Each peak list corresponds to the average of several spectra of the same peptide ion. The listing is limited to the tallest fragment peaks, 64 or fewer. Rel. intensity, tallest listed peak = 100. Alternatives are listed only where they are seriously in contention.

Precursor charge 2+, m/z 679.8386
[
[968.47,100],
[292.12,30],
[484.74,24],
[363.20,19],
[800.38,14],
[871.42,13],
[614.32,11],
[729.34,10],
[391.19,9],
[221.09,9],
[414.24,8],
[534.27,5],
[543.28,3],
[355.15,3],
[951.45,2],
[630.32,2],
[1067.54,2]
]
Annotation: [(221.09, "b2"), (292.12, "b3"), (355.15, "PAAD internal"), (363.20, "a4"), (391.19, "b4"), (414.24, "y4"), (484.74, "y10 2+"), (534.27, "y11 2+"), (543.28, "y5"), (614.32, "y6"), (630.32, "b7"), (729.34, "y7"), (800.38, "y8"), (871.42, "y9"), (951.45, "y10-NH3"), (968.47, "y10"), (1067.54, "y11")]
Top candidate: YGAVPAADAEPAAR [firm, 99%]
Modified residues: none
Chemical formula: C59H91N17O20
Monoisotopic mass: 1357.6626 Da
Explained intensity: 100%

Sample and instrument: The sample was taken from Zea mays. Fragmented by CID.